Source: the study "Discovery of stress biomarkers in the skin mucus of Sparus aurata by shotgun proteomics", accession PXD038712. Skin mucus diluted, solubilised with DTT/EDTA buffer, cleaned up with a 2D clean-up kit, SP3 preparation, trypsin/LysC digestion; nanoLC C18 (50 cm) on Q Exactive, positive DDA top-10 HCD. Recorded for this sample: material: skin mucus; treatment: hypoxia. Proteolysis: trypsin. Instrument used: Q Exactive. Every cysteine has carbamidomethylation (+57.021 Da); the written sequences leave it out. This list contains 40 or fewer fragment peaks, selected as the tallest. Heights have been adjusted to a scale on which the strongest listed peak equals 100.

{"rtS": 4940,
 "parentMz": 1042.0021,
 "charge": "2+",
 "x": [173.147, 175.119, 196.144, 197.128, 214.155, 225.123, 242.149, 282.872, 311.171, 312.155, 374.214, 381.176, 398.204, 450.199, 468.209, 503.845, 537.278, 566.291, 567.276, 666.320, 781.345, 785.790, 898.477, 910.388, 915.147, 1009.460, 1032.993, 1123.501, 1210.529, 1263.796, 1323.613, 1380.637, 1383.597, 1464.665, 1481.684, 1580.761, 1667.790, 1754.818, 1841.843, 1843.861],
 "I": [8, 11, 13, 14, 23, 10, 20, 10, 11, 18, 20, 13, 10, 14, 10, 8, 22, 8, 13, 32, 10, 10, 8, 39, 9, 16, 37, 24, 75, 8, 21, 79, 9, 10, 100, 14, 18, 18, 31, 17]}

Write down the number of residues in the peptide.
The peptide has 19 residues.

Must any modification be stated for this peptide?
No.

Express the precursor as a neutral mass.
2081.990 Da [(m/z − 1.00728) × 2].

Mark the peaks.
  175.12 y_1
  374.21 y_3
  537.28 y_4
  666.32 y_5
  781.35 y_6
  910.39 y_7
  1009.46 y_8
  1123.50 y_9
  1210.53 y_10
  1323.61 y_11
  1380.64 y_12
  1481.68 y_13
  1580.76 y_14
  1667.79 y_15
  1754.82 y_16
  1841.84 y_17
  242.15 b_2
  1464.67 y_13-NH3
  225.12 b_2-NH3
  311.17 b_3-H2O
  312.16 b_3-NH3
  398.20 b_4-H2O
  214.16 a_2
  1032.99 p-H2O 2+

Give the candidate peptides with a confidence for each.
1) QLSSSVTGLSNVEDEYAQR	99%

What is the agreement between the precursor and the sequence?
The m/z should be 1042.0005 in theory, so the error is +1.5 ppm.

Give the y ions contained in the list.
y1, y3, y4, y5, y6, y7, y8, y9, y10, y11, y12, y13, y14, y15, y16 and y17.

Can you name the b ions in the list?
b2.

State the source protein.
IQ motif containing GTPase activating protein 1 (IQGAP1, A0A671W2W0), residues 571 to 589.